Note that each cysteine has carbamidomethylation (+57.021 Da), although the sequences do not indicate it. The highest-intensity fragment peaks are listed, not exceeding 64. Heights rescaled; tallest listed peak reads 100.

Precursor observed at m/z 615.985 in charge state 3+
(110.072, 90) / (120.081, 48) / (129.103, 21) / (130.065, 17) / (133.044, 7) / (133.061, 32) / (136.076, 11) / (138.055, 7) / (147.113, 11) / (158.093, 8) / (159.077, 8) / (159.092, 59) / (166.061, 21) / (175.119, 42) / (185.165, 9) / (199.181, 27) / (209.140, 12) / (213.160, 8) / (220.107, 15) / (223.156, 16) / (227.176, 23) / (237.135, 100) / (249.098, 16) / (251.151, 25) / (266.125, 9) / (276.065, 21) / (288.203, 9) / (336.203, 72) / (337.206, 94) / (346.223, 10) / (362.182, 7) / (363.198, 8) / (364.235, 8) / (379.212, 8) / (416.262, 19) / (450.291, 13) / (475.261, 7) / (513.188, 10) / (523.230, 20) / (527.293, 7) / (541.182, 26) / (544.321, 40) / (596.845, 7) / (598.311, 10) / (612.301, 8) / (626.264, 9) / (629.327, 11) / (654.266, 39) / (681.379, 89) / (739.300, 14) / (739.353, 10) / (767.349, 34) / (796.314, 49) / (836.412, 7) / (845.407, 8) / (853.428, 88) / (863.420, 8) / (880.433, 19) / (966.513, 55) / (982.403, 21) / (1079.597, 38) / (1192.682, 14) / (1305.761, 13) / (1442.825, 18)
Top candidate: DCQHLILIGDHQQLR - 99%
Modifications: only the fixed ones
Calculated mass: 1844.9316 Da
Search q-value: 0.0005
Stretches of unproven order: D1-C2, G9-D10
Assigned peaks: 110.07 is Imm-H, 681.38 is y_5, 853.43 is y_7, 966.51 is y_8, 175.12 is y_1, 544.32 is y_4, 654.27 is b_5, 1079.60 is y_9, 767.35 is b_6, 199.18 is int LI-CO, 541.18 is b_4, 251.15 is int HL, 227.18 is int LI, 276.07 is b_2, 416.26 is y_3, 880.43 is b_7, 1442.83 is y_12, 223.16 is int HL-CO, 1192.68 is y_10, 1305.76 is y_11, 513.19 is a_4, 739.35 is a_6, 288.20 is y_2, 266.13 is int QH, 158.09 is y_1-NH3, 379.21 is int QHL, 364.24 is int HLI, 596.85 is y_10^2, 133.04 is Imm-C(cam), 527.29 is y_4-NH3, 836.41 is b_14^2

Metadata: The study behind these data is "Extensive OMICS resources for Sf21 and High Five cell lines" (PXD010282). Species in the dataset: Spodoptera frugiperda and Trichoplusia ni. Sample conditions: strain: Sf21; material: cells; extract: tryptic peptides, high pH reversed-phase prefractionated; method: MaxQuant Andromeda peak list, HCD FTMS. Proteins were digested with trypsin. These are deconvoluted peaks, so an ion of higher charge, the precursor included, can appear at its 1+ m/z.